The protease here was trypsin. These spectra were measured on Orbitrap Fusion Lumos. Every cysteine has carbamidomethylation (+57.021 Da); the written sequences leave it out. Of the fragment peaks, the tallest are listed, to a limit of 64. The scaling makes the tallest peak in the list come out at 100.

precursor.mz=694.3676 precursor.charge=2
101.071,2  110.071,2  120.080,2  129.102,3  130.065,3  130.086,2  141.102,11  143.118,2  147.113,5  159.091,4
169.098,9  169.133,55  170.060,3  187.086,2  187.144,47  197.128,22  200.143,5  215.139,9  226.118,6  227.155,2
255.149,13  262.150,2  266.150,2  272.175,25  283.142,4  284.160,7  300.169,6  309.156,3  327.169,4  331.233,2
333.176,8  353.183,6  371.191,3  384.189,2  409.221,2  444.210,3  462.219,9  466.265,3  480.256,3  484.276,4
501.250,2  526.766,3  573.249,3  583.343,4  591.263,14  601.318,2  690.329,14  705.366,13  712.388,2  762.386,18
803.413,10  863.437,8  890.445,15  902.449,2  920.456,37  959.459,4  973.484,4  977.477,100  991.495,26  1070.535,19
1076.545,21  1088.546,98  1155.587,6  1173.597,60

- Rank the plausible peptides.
  - TLPVSSLVEEGEK [99%]

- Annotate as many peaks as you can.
  147.113 -> y1, 333.176 -> y3, 462.219 -> y4, 591.263 -> y5, 690.329 -> y6, 803.413 -> y7, 890.445 -> y8, 977.477 -> y9, 1076.545 -> y10, 1173.597 -> y11, 215.139 -> b2, 129.102 -> y1-H2O, 130.086 -> y1-NH3, 444.210 -> y4-H2O, 573.249 -> y5-H2O, 959.459 -> y9-H2O, 1155.587 -> y11-H2O, 197.128 -> b2-H2O, 187.144 -> a2, 266.150 -> internal PVS-H2O, 284.160 -> internal PVS, 371.191 -> internal PVSS, 484.276 -> internal PVSSL, 583.343 -> internal PVSSLV

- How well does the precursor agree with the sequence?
  With a calculated m/z of 694.3694, the error comes to -2.6 ppm.

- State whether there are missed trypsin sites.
  Zero.

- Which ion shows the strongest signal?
  The peak at m/z 977.477 is the ion y9, which here means the last 9 residues (SSLVEEGEK), charge 1+.